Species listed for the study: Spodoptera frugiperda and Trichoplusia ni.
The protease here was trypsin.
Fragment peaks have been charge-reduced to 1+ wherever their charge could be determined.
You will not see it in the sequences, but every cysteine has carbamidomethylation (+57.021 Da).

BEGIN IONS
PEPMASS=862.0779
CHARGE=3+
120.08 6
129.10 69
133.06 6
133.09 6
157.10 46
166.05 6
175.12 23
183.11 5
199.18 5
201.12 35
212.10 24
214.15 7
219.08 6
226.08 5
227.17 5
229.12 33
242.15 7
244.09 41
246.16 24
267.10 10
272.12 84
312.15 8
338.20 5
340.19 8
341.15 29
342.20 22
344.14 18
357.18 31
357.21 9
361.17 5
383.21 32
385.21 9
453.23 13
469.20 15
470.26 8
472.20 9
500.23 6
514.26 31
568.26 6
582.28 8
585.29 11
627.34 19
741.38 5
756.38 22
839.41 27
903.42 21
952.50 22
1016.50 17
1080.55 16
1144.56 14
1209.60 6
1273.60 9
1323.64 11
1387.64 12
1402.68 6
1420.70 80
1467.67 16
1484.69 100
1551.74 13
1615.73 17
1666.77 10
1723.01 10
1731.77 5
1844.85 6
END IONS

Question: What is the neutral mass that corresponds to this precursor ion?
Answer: With 1.00728 as the proton mass, (m/z − 1.00728) × 3 = 2583.212 Da.

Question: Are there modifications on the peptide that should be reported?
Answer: Yes, it carries oxidation on M16.

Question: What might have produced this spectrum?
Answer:
* GVDLDQLLDMPNEQLM(ox)ELMHAR - near certain

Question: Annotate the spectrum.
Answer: [(1484.69, "y12"), (272.12, "b3"), (1420.70, "y12-CH4SO"), (129.10, "a2"), (157.10, "b2"), (244.09, "internal DQ"), (201.12, "internal DL-CO"), (229.12, "internal DL"), (383.21, "y3"), (357.18, "internal LDQ"), (514.26, "y4"), (341.15, "internal PNE"), (839.41, "y7-CH4SO"), (212.10, "internal PN"), (246.16, "y2"), (175.12, "y1"), (952.50, "y8-CH4SO"), (342.20, "internal LLD"), (756.38, "y6"), (903.42, "y7"), (627.34, "y5"), (344.14, "internal DLD"), (1615.73, "y13"), (1016.50, "y8"), (1080.55, "y9-CH4SO"), (1467.67, "y12-NH3"), (469.20, "internal PNEQ"), (1144.56, "y9"), (1551.74, "y13-CH4SO"), (1387.64, "y11"), (1323.64, "y11-CH4SO"), (1666.77, "y14-CH4SO"), (357.21, "a4"), (385.21, "b4"), (1273.60, "y10"), (470.26, "internal LDQL"), (242.15, "internal QL"), (214.15, "internal QL-CO"), (500.23, "b5"), (1209.60, "y10-CH4SO"), (199.18, "internal LL-CO"), (741.38, "b7"), (227.17, "internal LL")]